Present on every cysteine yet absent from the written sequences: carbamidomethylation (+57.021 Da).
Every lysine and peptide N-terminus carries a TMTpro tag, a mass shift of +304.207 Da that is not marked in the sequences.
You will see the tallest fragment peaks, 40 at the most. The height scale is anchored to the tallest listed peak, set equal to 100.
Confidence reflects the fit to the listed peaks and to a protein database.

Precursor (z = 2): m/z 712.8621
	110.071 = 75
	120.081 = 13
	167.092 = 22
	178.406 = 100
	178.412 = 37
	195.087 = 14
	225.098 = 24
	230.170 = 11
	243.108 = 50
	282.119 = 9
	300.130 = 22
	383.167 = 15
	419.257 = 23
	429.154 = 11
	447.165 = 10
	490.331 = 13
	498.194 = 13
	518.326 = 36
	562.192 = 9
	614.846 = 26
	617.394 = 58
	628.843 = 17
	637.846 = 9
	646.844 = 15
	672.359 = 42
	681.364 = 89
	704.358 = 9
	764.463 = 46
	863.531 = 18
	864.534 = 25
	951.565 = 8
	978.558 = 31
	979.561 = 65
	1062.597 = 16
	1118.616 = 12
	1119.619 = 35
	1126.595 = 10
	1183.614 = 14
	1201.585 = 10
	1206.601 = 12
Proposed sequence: NVVFVDM[Oxidation]GHS
Assignment confidence: 0.99
Calculated mass: 1423.7090 Da
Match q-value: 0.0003
Protein: Heat shock 70 kDa protein 4 (HSPA4, P34932)
Organism: Homo sapiens
Neutral mass: 1423.710 Da
Ion assignments:
  110.07 imm H
  617.39 b3
  243.11 y2
  764.46 b4
  518.33 b2
  978.56 b6
  225.10 y2-H2O
  419.26 b1
  167.09 internal GH-CO
  300.13 y3
  863.53 b5
  383.17 y4-CH4SO
  195.09 internal GH
  120.08 imm F
  498.19 y5-CH4SO
  490.33 a2
  1118.62 b8-CH4SO
  429.15 y4-H2O
  447.17 y4
  282.12 y3-H2O
  562.19 y5

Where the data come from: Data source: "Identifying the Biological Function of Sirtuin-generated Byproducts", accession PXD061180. The sample is from Homo sapiens. Experimental condition: strain: HCT116; material: cell lysate; extract: soluble fraction after 48-58 °C heat gradient; multiplexed treatments: water control, O-acetyl-ADP-ribose, ADP-ribose, nicotinamide, NAD, AMP (1 mM each). Proteolytic enzyme: trypsin. Acquisition details: instrument Orbitrap Fusion Lumos, fragmentation HCD.